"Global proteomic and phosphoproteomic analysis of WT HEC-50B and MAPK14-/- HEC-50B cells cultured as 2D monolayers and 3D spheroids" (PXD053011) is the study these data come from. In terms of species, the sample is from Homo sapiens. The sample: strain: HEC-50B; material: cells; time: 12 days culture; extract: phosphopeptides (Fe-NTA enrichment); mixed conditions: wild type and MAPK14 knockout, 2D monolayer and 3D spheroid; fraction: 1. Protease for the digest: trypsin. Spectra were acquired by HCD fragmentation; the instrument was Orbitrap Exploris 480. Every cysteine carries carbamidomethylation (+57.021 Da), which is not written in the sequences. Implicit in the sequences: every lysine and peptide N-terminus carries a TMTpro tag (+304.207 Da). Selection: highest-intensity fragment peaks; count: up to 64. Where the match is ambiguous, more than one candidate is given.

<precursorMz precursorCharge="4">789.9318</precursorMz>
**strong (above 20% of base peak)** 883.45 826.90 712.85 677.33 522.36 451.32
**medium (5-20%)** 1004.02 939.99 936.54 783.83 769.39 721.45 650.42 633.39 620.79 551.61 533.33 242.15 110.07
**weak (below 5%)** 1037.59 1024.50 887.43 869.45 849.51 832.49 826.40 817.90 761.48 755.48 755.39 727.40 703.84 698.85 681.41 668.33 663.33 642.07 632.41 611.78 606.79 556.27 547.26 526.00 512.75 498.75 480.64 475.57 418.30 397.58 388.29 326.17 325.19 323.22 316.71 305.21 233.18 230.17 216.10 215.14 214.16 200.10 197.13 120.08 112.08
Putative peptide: LDGHCHSELAIDIIQITSQAQAK [firm]
Modified residues: only the fixed ones | Formula: C124[13C]14H228N34[15N]4O43S | Precursor mass error: +2.7 ppm | Matched intensity: 88% | Source protein: Tumor necrosis factor alpha-induced protein 2 (TNFAIP2, Q03169)
Fragment annotation:
110.07  imm H
197.13  int(IT-H2O)
200.10  int(QA)
214.16  int(IQ-CO)
215.14  int(IT)
216.10  int(SQ)
242.15  int(IQ)
305.21  cleaved tag
418.30  b(1)
451.32  y(1)
475.57  b(10) 3+
512.75  b(6) 2+
522.36  y(2)
533.33  b(2)
547.26  b(7)-H2O 2+
551.61  b(12) 3+
556.27  b(7) 2+
611.78  b(8)-H2O 2+
620.79  b(8) 2+
632.41  y(3)-H2O
633.39  y(3)-NH3
650.42  y(3)
668.33  b(9)-H2O 2+
677.33  b(9) 2+
703.84  b(10)-H2O 2+
712.85  b(10) 2+
721.45  y(4)
727.40  b(4)
769.39  b(11) 2+
817.90  b(12)-H2O 2+
826.90  b(12) 2+
832.49  y(5)-NH3
849.51  y(5)
883.45  b(13) 2+
887.43  b(5)
936.54  y(6)
939.99  b(14) 2+
1004.02  b(15) 2+
1024.50  b(6)
1037.59  y(7)